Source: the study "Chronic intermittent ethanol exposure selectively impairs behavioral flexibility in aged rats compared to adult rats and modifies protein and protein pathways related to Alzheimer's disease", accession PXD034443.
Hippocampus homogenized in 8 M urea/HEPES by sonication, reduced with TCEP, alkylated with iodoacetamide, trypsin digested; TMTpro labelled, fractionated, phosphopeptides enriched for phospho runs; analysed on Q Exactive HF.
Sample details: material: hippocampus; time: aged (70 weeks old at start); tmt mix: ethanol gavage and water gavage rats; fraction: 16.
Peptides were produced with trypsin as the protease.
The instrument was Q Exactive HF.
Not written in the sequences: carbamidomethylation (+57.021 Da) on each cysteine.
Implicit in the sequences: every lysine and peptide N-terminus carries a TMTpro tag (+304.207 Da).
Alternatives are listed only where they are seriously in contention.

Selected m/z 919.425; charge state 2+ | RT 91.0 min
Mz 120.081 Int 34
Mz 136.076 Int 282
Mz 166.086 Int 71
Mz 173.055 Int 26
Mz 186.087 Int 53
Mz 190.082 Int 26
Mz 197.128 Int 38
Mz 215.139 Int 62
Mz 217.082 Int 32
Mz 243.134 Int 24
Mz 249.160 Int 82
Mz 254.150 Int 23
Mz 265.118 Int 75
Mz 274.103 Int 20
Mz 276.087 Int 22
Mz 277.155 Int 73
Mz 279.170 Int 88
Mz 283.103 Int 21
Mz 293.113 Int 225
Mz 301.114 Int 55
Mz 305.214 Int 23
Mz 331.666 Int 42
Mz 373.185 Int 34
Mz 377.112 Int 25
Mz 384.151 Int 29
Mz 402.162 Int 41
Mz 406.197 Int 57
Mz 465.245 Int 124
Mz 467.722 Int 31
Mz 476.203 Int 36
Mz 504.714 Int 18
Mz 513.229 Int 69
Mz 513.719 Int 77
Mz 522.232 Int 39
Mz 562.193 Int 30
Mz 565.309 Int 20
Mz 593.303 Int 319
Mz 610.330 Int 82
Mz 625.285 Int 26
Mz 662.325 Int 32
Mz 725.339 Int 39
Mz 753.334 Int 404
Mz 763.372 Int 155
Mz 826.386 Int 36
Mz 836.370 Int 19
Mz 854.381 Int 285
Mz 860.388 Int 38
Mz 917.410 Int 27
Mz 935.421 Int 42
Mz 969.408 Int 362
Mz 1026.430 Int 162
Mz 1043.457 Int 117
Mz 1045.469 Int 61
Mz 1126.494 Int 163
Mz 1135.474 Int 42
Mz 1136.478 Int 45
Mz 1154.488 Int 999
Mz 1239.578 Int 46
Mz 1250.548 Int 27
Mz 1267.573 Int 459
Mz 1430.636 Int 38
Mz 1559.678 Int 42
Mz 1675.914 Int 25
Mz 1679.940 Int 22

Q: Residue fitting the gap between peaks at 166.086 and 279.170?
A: The gap amounts to 113.084; the matching residue is leucine or isoleucine (L/I) at residue mass 113.084.

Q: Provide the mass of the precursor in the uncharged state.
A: 1836.835 Da = 2 × (m/z − 1.00728).

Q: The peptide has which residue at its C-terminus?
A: F = phenylalanine.

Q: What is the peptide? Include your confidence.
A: CQCTDGQIYEIF
ID confidence: very strong

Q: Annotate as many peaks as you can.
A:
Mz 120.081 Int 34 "F immonium"
Mz 136.076 Int 282 "Y immonium"
Mz 166.086 Int 71 "y1"
Mz 173.055 Int 26 "internal DG"
Mz 186.087 Int 53 "internal GQ"
Mz 190.082 Int 26 "unknown"
Mz 197.128 Int 38 "unknown"
Mz 215.139 Int 62 "internal EI-CO"
Mz 217.082 Int 32 "internal TD"
Mz 243.134 Int 24 "internal EI"
Mz 249.160 Int 82 "internal IY-CO"
Mz 254.150 Int 23 "unknown"
Mz 265.118 Int 75 "internal YE-CO"
Mz 274.103 Int 20 "internal TDG"
Mz 276.087 Int 22 "unknown"
Mz 277.155 Int 73 "internal IY"
Mz 279.170 Int 88 "y2"
Mz 283.103 Int 21 "unknown"
Mz 293.113 Int 225 "internal YE"
Mz 301.114 Int 55 "internal DGQ"
Mz 305.214 Int 23 "intact tag"
Mz 331.666 Int 42 "unknown"
Mz 373.185 Int 34 "unknown"
Mz 377.112 Int 25 "internal CTD"
Mz 384.151 Int 29 "unknown"
Mz 402.162 Int 41 "internal TDGQ"
Mz 406.197 Int 57 "internal IYE"
Mz 465.245 Int 124 "b1"
Mz 467.722 Int 31 "unknown"
Mz 476.203 Int 36 "unknown"
Mz 504.714 Int 18 "unknown"
Mz 513.229 Int 69 "unknown"
Mz 513.719 Int 77 "unknown"
Mz 522.232 Int 39 "unknown"
Mz 562.193 Int 30 "unknown"
Mz 565.309 Int 20 "a2"
Mz 593.303 Int 319 "b2"
Mz 610.330 Int 82 "unknown"
Mz 625.285 Int 26 "unknown"
Mz 662.325 Int 32 "unknown"
Mz 725.339 Int 39 "a3"
Mz 753.334 Int 404 "b3"
Mz 763.372 Int 155 "unknown"
Mz 826.386 Int 36 "a4"
Mz 836.370 Int 19 "b4-H2O"
Mz 854.381 Int 285 "b4"
Mz 860.388 Int 38 "unknown"
Mz 917.410 Int 27 "unknown"
Mz 935.421 Int 42 "unknown"
Mz 969.408 Int 362 "b5"
Mz 1026.430 Int 162 "b6"
Mz 1043.457 Int 117 "unknown"
Mz 1045.469 Int 61 "unknown"
Mz 1126.494 Int 163 "a7"
Mz 1135.474 Int 42 "unknown"
Mz 1136.478 Int 45 "b7-H2O"
Mz 1154.488 Int 999 "b7"
Mz 1239.578 Int 46 "a8"
Mz 1250.548 Int 27 "b8-NH3"
Mz 1267.573 Int 459 "b8"
Mz 1430.636 Int 38 "b9"
Mz 1559.678 Int 42 "b10"
Mz 1675.914 Int 25 "unknown"
Mz 1679.940 Int 22 "unknown"

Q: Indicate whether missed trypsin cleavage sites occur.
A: No site was missed.

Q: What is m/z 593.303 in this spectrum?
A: The ion at m/z 593.303 is b2, corresponding to the first 2 residues (CQ), charge 1+.